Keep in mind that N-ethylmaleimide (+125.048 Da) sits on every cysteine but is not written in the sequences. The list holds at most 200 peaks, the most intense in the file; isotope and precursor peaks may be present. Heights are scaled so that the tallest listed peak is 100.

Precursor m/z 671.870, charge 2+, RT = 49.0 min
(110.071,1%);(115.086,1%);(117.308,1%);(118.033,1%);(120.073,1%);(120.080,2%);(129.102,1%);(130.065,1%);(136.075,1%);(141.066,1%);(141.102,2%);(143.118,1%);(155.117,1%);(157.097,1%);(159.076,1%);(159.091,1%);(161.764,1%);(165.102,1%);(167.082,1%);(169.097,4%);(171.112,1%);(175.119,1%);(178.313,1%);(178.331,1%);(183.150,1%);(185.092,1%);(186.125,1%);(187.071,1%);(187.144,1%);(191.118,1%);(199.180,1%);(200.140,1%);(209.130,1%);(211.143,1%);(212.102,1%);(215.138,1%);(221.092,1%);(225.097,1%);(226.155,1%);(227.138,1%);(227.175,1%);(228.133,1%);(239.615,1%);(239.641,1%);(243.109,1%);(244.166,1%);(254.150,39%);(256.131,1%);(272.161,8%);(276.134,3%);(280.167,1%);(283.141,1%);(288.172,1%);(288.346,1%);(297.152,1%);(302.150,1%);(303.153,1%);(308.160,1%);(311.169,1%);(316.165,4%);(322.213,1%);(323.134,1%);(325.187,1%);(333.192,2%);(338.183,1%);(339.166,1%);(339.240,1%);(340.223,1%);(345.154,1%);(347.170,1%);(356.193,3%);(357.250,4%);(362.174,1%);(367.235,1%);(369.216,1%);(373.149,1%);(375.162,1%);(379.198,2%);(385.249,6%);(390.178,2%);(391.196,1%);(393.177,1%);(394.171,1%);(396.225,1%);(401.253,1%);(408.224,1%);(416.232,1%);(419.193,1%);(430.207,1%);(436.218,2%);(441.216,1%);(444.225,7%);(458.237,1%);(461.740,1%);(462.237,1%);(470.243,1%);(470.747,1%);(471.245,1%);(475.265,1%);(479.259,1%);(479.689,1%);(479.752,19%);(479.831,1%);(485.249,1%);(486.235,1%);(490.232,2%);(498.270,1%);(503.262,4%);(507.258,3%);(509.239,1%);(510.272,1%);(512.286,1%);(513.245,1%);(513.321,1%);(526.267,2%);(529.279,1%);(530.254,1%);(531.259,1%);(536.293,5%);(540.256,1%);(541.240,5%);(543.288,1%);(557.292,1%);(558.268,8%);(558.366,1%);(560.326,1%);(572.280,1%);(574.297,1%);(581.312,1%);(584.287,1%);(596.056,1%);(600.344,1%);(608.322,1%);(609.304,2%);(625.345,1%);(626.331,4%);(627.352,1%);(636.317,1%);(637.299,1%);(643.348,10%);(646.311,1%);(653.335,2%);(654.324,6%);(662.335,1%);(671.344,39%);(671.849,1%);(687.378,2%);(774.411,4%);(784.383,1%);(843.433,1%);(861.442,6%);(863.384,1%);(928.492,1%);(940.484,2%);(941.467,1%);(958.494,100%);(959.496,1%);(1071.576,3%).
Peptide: GTLLPSSSSQPLR
Confidence: confident, 99%
Mods: none
Chemical formula: C57H99N17O20
Calculated monoisotopic mass: 1341.7252 Da
Intensity explained: 54%
Backbone bonds with an ion: 10 of 12
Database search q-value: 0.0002
Annotation: 141.066 (b(2)-H2O) | 157.097 (int(PS-CO)) | 159.076 (b(2)) | 167.082 (int(PS-H2O)) | 175.119 (y(1)) | 183.150 (int(LP-CO)) | 185.092 (int(PS)) | 187.144 (int(TL-CO)) | 199.180 (int(LL-CO)) | 211.143 (int(LP)) | 215.138 (int(TL)) | 227.175 (int(LL)) | 244.166 (a(3)) | 254.150 (b(3)-H2O) | 272.161 (b(3)) | 357.250 (a(4)) | 367.235 (b(4)-H2O) | 379.198 (y(7)-NH3^2+) | 385.249 (b(4)) | 470.747 (y(9)-H2O^2+) | 471.245 (y(9)-H2O^2+ 13C) | 479.752 (y(9)^2+) | 513.321 (y(4)) | 536.293 (y(10)^2+) | 600.344 (y(5)) | 687.378 (y(6)) | 774.411 (y(7)) | 843.433 (y(8)-H2O) | 861.442 (y(8)) | 940.484 (b(10)-H2O) | 941.467 (b(10)-NH3) | 958.494 (b(10)) | 959.496 (b(10) 13C) | 1071.576 (y(10))

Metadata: The study's record names Yarrowia lipolytica and Rhodotorula toruloides. Experimental condition: strain: IFO0880; material: cells; method: label-free data-dependent acquisition, Orbitrap Fusion Lumos. Proteolysis was carried out with trypsin. Note that fragmentation was by HCD.